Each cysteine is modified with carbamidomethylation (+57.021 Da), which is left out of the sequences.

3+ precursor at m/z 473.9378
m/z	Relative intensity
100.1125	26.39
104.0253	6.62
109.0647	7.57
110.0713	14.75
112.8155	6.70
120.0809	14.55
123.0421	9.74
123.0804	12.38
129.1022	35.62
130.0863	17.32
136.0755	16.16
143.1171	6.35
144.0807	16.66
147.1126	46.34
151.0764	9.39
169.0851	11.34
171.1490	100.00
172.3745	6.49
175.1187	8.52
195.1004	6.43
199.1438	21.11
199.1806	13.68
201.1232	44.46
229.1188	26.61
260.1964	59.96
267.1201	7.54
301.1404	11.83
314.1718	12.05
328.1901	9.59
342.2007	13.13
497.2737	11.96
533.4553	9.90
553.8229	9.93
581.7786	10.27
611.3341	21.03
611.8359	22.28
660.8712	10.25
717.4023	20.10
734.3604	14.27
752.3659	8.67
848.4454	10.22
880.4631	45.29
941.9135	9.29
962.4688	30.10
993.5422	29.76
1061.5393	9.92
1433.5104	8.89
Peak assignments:
y1-18: 129.1022
y1-17: 130.0863
imm(Y): 136.0755
y1: 147.1126
a2: 171.1490
b2: 199.1438
int. DL-28: 201.1232
int. DL: 229.1188
y2: 260.1964
b3: 314.1718
int. DLL: 342.2007
y7(2+): 497.2737
y8(2+): 553.8229
y9(2+): 611.3341
y9(2+) 13C: 611.8359
y10(2+): 660.8712
y5: 717.4023
y6: 880.4631
y7: 993.5422
Proposed peptide: VVDLLYWRDIK (confident)
Modified residues: none
Cleavages seen: 8 of 10
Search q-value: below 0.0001
Species: Mus musculus
Observed mass: 1418.792 Da

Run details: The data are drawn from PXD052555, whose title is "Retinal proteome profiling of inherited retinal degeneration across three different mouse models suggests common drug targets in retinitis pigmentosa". The sample comes from Mus musculus. Proteins were subjected to digestion with trypsin. Which instrument and fragmentation? Q Exactive and HCD.